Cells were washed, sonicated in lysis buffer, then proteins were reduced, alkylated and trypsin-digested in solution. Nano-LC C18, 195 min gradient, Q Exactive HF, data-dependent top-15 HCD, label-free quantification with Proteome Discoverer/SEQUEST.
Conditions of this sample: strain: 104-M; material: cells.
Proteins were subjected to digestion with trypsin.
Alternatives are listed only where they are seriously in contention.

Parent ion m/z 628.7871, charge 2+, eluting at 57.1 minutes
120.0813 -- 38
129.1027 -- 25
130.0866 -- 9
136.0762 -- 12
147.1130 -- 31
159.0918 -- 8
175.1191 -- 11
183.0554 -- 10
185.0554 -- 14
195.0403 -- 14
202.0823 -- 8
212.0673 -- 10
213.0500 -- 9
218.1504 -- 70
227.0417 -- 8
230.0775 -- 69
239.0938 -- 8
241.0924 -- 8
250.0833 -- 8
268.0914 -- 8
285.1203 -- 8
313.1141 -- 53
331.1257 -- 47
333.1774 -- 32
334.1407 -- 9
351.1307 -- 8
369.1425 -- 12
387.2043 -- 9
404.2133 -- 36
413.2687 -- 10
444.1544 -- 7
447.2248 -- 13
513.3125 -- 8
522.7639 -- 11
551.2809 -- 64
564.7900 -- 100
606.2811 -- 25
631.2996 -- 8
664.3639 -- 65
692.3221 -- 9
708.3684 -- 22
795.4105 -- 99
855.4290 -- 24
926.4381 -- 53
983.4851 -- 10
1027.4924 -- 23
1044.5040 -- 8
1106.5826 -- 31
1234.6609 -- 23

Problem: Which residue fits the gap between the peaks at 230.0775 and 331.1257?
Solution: With a residue mass of 101.0477, threonine (T) matches the gap of 101.0482.

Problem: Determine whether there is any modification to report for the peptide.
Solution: The answer is no.

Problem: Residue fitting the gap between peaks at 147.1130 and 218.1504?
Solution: They sit 71.0374 apart, and that matches alanine (A) (residue mass 71.0371).

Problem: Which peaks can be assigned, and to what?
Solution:
| m/z | ion |
|---|---|
| 120.0813 | immonium F |
| 129.1027 | y_1-H2O |
| 130.0866 | y_1-NH3 |
| 147.1130 | y_1 |
| 202.0823 | a_2 |
| 212.0673 | b_2-H2O |
| 213.0500 | b_2-NH3 |
| 218.1504 | y_2 |
| 230.0775 | b_2 |
| 313.1141 | b_3-H2O |
| 331.1257 | b_3 |
| 333.1774 | y_3 |
| 334.1407 | internal-FAD |
| 404.2133 | y_4 |
| 444.1544 | b_4-H2O |
| 447.2248 | internal-LFAD |
| 551.2809 | y_5 |
| 664.3639 | y_6 |
| 795.4105 | y_7 |
| 926.4381 | y_8 |
| 1027.4924 | y_9 |

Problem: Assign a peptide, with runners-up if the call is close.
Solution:
* DNTMMLFADAK	near certain